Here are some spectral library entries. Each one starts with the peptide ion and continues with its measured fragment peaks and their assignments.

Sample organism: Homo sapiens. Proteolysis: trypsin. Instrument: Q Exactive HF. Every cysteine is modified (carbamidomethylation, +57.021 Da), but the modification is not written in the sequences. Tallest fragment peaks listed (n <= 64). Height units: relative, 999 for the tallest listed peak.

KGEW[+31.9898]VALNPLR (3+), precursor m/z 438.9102
110.072	47	?
120.081	53	?
129.102	115	?
136.076	372	?
146.060	31	?
147.044	23	?
155.117	20	?
157.133	60	int AL-CO
158.093	26	y1-NH3+
174.055	27	?
175.086	95	?
175.119	389	y1+
183.113	27	?
183.149	72	int PL-CO
185.128	30	int AL
193.131	127	y3++
201.067	43	?
211.107	21	?
211.144	71	int PL
212.122	19	?
228.134	73	int LN
233.126	125	?
244.164	23	?
255.113	63	?
271.176	57	y2-NH3+
272.138	80	?
288.203	108	y2+
297.154	28	b3-H2O+
300.134	46	?
302.448	58	?
315.166	100	b3+
332.191	100	?
367.244	48	y3-H2O+
368.229	143	y3-NH3+
371.179	29	?
376.194	23	?
385.255	999	y3+
386.205	30	?
405.139	24	int GEW[+31.9898]
454.277	23	?
481.287	19	y4-H2O+
482.271	121	y4-NH3+
499.298	821	y4+
510.267	259	?
511.729	29	?
514.370	57	?
515.226	28	b4-H2O+
533.235	203	b4+
541.282	19	?
553.765	28	?
566.764	24	?
575.776	23	?
576.277	49	?
604.303	74	?
612.382	330	y5+
614.288	53	b5-H2O+
623.349	24	?
632.302	325	b5+
675.348	105	a6+
683.419	275	y6+
685.330	57	b6-H2O+
703.340	478	b6+
788.429	20	a7+
816.426	76	b7+
P(correct): 0.90

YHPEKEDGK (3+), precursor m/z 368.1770
77.835	39	?
84.045	45	immonium E-H2O
84.081	381	immonium K-NH3
86.097	64	?
101.060	44	?
102.055	51	immonium E
110.072	592	immonium H
112.087	52	?
120.081	125	?
129.103	582	y1-H2O+
130.086	65	y1-NH3+
136.076	698	immonium Y
147.113	116	y1+
158.092	41	?
166.061	451	?
175.086	37	?
175.119	146	?
182.044	40	?
183.150	195	?
186.124	60	y2-H2O+
199.108	163	int PE-CO
201.066	119	?
204.134	639	y2+
211.144	146	?
214.906	43	?
227.102	131	int PE
228.113	206	?
240.135	47	?
255.147	42	?
271.177	69	?
273.135	382	a2+
284.103	406	?
301.130	999	b2+
319.160	143	y3+
345.228	37	?
373.172	43	int KED
373.688	41	?
378.672	38	?
401.701	284	y7++
430.191	65	y4-H2O+
448.204	164	y4+
473.283	52	?
533.252	51	?
576.299	262	y5+
599.263	178	?
687.332	68	y6-H2O+
705.342	204	y6+
802.409	41	?
1035.829	39	?
P(correct): 0.99

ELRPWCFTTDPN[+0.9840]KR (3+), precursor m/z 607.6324
129.102	275	?
130.065	161	?
130.086	62	?
133.043	187	immonium C(cam)
136.076	349	?
141.102	425	?
147.113	93	?
169.097	420	?
173.129	330	?
175.119	451	y1+
178.053	75	?
192.088	62	?
201.123	187	?
210.025	71	?
215.139	167	a2+
217.082	161	?
232.140	162	?
239.096	56	?
244.165	56	?
245.075	73	?
258.149	225	y4++
297.155	267	?
302.502	72	?
303.213	869	y2+
332.683	59	b5-H2O++
354.175	87	?
372.222	69	?
399.237	173	b3+
453.243	153	?
484.327	71	?
508.295	55	?
514.310	295	?
515.295	999	y4+
525.323	99	?
553.321	54	int LRPW
584.825	57	?
630.321	221	y5+
635.344	207	?
664.353	177	b5-H2O+
682.368	211	b5+
684.885	295	?
685.385	301	?
713.349	80	?
731.370	355	y6+
734.417	159	?
751.391	145	?
762.929	600	?
818.444	255	?
824.389	64	b6-H2O+
826.958	550	?
832.418	244	y7+
842.398	271	b6+
845.448	73	?
859.456	75	?
862.471	396	?
862.977	637	?
871.470	148	?
942.511	71	?
943.491	57	?
961.467	226	y8-H2O+
979.482	214	y8+
980.498	59	?
989.462	193	b7+
1013.560	291	?
P(correct): 0.98

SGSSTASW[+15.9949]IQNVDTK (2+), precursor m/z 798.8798
110.071	34	?
129.102	129	y1-H2O+
130.086	84	y1-NH3+
133.043	109	?
145.061	169	b2+
147.113	160	y1+
157.060	34	?
171.077	87	int ST-H2O
175.087	100	?
178.061	41	?
187.070	34	?
189.088	37	int ST
195.088	278	?
214.082	126	b3-H2O+
230.150	37	y2-H2O+
232.092	181	b3+
240.098	69	?
242.113	71	?
248.160	406	y2+
258.108	105	?
283.103	98	?
290.112	46	int SW[+15.9949]
294.156	119	?
301.113	149	b4-H2O+
302.498	45	?
303.129	39	?
329.143	38	int NVD
363.187	433	y3+
366.140	74	?
384.152	189	?
402.162	103	b5-H2O+
410.167	39	?
437.177	140	?
455.188	230	?
457.200	37	?
462.255	162	y4+
473.198	151	b6-H2O+
488.259	87	?
524.210	39	?
542.219	92	?
576.299	349	y5+
603.288	41	?
612.340	41	?
686.344	118	y6-H2O+
687.333	262	y6-NH3+
704.357	476	y6+
710.410	39	?
716.365	69	?
717.379	33	?
744.283	54	?
817.442	454	y7+
875.387	33	b9-H2O+
917.485	45	?
1001.497	42	y8-H2O+
1017.528	34	?
1019.514	316	y8+
1089.525	75	y9-NH3+
1104.553	71	?
1106.548	999	y9+
1160.559	33	y10-NH3+
1177.584	511	y10+
1265.602	34	?
1278.631	200	y11+
1365.648	84	?
P(correct): 0.90